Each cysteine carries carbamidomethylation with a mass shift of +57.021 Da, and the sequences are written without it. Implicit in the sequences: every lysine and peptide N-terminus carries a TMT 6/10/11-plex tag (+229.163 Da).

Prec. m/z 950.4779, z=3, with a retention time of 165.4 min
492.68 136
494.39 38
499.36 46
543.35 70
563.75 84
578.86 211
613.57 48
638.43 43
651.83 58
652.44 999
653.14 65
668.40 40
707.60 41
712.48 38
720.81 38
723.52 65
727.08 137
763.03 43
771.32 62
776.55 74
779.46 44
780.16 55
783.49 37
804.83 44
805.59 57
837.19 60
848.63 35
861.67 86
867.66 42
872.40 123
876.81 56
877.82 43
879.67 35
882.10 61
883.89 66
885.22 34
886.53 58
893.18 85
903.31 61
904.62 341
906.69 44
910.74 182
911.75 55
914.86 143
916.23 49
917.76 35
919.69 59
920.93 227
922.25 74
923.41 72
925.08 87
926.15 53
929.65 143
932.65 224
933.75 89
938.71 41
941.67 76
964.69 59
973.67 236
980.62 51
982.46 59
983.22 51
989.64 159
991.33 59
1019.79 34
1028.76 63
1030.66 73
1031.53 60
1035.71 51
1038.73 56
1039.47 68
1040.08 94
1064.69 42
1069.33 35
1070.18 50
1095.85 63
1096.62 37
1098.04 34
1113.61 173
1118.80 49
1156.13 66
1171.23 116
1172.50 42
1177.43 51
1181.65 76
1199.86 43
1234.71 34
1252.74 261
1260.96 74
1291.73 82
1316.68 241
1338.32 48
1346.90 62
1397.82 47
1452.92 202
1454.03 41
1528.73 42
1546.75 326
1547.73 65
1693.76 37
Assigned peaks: 492.68: b6(2+), 578.86: b8(2+), 652.44: b9(2+), 723.52: b3-H2O, 771.32: y6, 872.40: y7, 910.74: b15(2+), 989.64: b17(2+), 1040.08: b18(2+), 1113.61: b19(2+), 1171.23: b20(2+), 1177.43: y10, 1252.74: b21(2+), 1291.73: y12, 1316.68: b22(2+), 1546.75: y15, 1547.73: y15 iso1, 1693.76: y16
Peptide matches:
  KPGAGDTAFPGTGGFSATFDYQQA | 0.99
Chemical formula: C123[13C]8H191N29[15N]2O40
Calculated monoisotopic mass: 2848.4074 Da
Intensity explained: 37%
Bond coverage: 12 of 23
Protein match: RNA-binding protein 14 (RBM14, Q96PK6)
Position in protein: 167-190
Taxon: Homo sapiens
Precursor neutral mass: 2848.412 Da

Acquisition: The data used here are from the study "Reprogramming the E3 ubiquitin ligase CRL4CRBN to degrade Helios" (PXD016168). The material is from Homo sapiens. Sample conditions: run type: fraction series; strain: Jurkat; material: cells; health: T-cell acute lymphoblastic leukemia cell line; time: 4 hours; tmt channels: vehicle (DMSO) x3, ALV1 1 µM, ALV2 1 µM; fraction: 19. Digest: trypsin. These are CID spectra acquired on Orbitrap Fusion Lumos. Fragments were measured at unit resolution, so match them within 0.5 m/z.